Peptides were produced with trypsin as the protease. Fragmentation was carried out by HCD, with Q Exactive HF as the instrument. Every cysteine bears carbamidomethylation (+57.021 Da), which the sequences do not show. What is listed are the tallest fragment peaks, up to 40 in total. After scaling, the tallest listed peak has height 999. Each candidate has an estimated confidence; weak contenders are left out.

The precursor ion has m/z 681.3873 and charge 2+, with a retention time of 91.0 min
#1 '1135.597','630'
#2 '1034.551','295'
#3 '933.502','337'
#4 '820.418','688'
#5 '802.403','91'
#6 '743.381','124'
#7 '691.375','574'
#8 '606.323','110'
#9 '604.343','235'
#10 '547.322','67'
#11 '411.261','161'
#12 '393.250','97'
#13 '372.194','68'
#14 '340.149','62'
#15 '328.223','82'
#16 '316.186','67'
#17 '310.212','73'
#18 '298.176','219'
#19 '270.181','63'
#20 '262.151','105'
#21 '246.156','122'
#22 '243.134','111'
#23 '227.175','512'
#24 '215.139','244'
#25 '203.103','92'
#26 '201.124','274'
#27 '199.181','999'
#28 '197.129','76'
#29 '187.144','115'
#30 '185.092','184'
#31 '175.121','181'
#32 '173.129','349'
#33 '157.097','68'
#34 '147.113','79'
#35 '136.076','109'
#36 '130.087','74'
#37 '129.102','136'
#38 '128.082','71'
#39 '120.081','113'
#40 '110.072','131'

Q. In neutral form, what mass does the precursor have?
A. In daltons, 1360.760, from (m/z − 1.00728) × 2.

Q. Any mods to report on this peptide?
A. No modifications to list.

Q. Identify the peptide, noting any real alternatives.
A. LITTLESGSVVSR, 99%

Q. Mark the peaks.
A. 199.181 -> a2, 820.418 -> y8, 1135.597 -> y11, 691.375 -> y7, 227.175 -> b2, 933.502 -> y9, 1034.551 -> y10, 215.139 -> internal-IT, 604.343 -> y6, 298.176 -> internal-ITT-H2O, 185.092 -> internal-TT-H2O, 175.121 -> y1, 411.261 -> b4-H2O, 187.144 -> internal-IT-CO, 243.134 -> internal-LE, 262.151 -> y2, 203.103 -> internal-TT, 802.403 -> y8-H2O, 328.223 -> b3, 197.129 -> internal-IT-H2O, 310.212 -> b3-H2O, 316.186 -> internal-ITT, 547.322 -> y5